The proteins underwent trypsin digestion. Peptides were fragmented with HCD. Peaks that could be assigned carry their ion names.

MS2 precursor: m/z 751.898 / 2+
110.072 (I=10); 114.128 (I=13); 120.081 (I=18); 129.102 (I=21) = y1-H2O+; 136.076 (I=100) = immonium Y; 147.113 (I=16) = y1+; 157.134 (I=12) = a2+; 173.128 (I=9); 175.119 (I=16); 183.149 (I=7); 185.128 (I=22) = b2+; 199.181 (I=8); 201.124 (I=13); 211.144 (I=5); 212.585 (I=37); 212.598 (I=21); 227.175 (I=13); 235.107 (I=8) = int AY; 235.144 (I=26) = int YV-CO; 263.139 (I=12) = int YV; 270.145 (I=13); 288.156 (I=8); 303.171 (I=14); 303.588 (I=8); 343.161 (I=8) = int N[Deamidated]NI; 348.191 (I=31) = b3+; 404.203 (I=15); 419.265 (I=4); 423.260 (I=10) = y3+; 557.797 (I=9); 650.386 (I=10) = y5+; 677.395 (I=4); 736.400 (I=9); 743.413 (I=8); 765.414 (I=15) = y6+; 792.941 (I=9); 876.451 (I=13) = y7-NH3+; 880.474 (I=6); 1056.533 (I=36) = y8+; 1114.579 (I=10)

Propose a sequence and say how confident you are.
{"LAYVYQN[Deamidated]NIYLK": "strong"}

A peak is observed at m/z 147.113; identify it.
The ion y1+ gives the peak at m/z 147.113; it corresponds to the last residue (K), charge 1+.